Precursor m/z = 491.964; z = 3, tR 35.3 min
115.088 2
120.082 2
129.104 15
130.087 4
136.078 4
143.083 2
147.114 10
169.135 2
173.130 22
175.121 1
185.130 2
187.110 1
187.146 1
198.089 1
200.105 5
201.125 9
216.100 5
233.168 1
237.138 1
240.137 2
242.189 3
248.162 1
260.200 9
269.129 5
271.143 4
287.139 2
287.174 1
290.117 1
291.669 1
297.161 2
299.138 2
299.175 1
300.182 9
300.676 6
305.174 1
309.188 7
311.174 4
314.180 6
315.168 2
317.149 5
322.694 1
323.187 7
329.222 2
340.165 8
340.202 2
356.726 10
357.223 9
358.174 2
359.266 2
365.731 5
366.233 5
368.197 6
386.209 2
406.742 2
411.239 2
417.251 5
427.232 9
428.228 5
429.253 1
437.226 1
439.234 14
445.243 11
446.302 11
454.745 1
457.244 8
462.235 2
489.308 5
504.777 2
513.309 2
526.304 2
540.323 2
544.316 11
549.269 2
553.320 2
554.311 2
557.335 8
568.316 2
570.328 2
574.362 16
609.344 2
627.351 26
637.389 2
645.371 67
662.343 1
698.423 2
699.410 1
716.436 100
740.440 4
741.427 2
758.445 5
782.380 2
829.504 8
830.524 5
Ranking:
1) SLKTNTLAAQSVIK (99%)
PTMs: none | Calculated mass: 1472.8562 Da | Bonds covered: 10 of 13 | Protein: Vesicle transport protein USE1 (USE1, Q9NZ43) | Taxon: Homo sapiens | Observed mass: 1472.870 Da
Labelled peaks: 147.114 [y1]; 260.200 [y2]; 359.266 [y3]; 446.302 [y4]; 574.362 [y5]; 716.436 [y7]; 637.389 [y12^2+]; 201.125 [b2]; 329.222 [b3]; 544.316 [b5]; 645.371 [b6]; 323.187 [b6^2+]; 758.445 [b7]; 129.104 [y1-H2O]; 130.087 [y1-NH3]; 242.189 [y2-H2O]; 557.335 [y5-NH3]; 698.423 [y7-H2O]; 699.410 [y7-NH3]; 526.304 [b5-H2O]; 627.351 [b6-H2O]; 314.180 [b6-H2O^2+]; 740.440 [b7-H2O]; 741.427 [b7-NH3]; 173.130 [a2]; 115.088 [internal-AA-CO]; 143.083 [internal-AA]; 185.130 [internal-LA]; 187.110 [internal-SV]; 198.089 [internal-TN-H2O]; 200.105 [internal-AQ]; 216.100 [internal-TN]; 269.129 [internal-AQS-H2O]; 271.143 [internal-AAQ]; 287.139 [internal-AQS]; 297.161 [internal-QSV-H2O]; 299.138 [internal-TNT-H2O]; 315.168 [internal-QSV]; 317.149 [internal-TNT]; 358.174 [internal-AAQS]; 386.209 [internal-AQSV]; 445.243 [internal-KTNT]

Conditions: The biological source of the sample is Homo sapiens. Peptides were generated by digestion with trypsin. For these spectra the fragmentation method was HCD.